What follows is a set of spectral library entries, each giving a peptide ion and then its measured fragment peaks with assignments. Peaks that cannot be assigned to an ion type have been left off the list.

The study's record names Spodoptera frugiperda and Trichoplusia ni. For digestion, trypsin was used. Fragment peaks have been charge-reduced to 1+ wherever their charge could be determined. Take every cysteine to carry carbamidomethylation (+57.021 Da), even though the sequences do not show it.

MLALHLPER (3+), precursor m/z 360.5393
948.558 = 5 = y8
835.477 = 17 = y7
764.437 = 9 = y6
651.356 = 100 = y5
514.298 = 56 = y4
435.272 = 20 = int LALH
401.214 = 92 = y3
384.188 = 12 = y3-NH3
382.724 = 7 = y6 2+
364.233 = 6 = int LHL
322.187 = 27 = int ALH
245.131 = 7 = b2
217.137 = 48 = a2
175.119 = 65 = y1
158.092 = 7 = y1-NH3
112.087 = 3 = imm. R-NH3
110.072 = 88 = imm. H
Conf.: almost certain

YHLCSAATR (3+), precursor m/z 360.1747
643.264 = 7 = b5-H2O
574.241 = 7 = b4
546.247 = 12 = a4
505.273 = 12 = y5
418.241 = 26 = y4
414.213 = 41 = b3
347.204 = 100 = y3
329.193 = 9 = y3-H2O
301.129 = 83 = b2
276.167 = 36 = y2
273.134 = 7 = a2
251.150 = 17 = int HL
223.155 = 7 = int HL-CO
175.119 = 90 = y1
173.092 = 7 = int AT
158.092 = 23 = y1-NH3
136.076 = 100 = imm. Y
133.043 = 16 = imm. C(cam)
112.087 = 7 = imm. R-NH3
110.072 = 89 = imm. H
Conf.: almost certain

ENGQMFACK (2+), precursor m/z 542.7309
656.288 = 43 = y5
525.248 = 59 = y4
411.160 = 27 = b4-H2O
378.181 = 73 = y3
350.152 = 11 = int MFA
307.143 = 100 = y2
300.130 = 17 = int NGQ
289.133 = 18 = y2-H2O
283.103 = 66 = b3-H2O
226.082 = 47 = b2-H2O
216.098 = 11 = a2
147.113 = 90 = y1
133.043 = 26 = imm. C(cam)
130.086 = 58 = y1-NH3
129.102 = 97 = y1-H2O
120.081 = 28 = imm. F
Conf.: almost certain

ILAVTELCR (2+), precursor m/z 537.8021
961.514 = 17 = y8
848.428 = 100 = y7
777.391 = 31 = y6
678.323 = 48 = y5
577.275 = 10 = y4
448.234 = 15 = y3
431.206 = 6 = y3-NH3
335.147 = 4 = y2
318.121 = 9 = y2-NH3
298.212 = 19 = b3
231.097 = 4 = int TE
227.175 = 51 = b2
199.180 = 77 = a2
185.128 = 7 = int LA
175.119 = 28 = y1
171.113 = 7 = int AV
158.092 = 7 = y1-NH3
157.134 = 6 = int LA-CO
143.118 = 30 = int AV-CO
Conf.: almost certain

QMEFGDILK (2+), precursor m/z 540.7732
821.442 = 12 = y7
803.341 = 10 = b7-H2O
692.399 = 23 = y6
690.254 = 55 = b6-H2O
545.331 = 31 = y5
373.281 = 14 = y3
372.122 = 7 = b3-NH3
371.138 = 6 = b3-H2O
320.125 = 17 = int FGD
286.141 = 20 = int GDI
260.197 = 33 = y2
243.080 = 13 = b2-NH3
242.186 = 7 = y2-H2O
242.096 = 13 = b2-H2O
232.112 = 10 = a2
147.113 = 60 = y1
130.086 = 45 = y1-NH3
129.102 = 58 = y1-H2O
120.081 = 100 = imm. F
Conf.: almost certain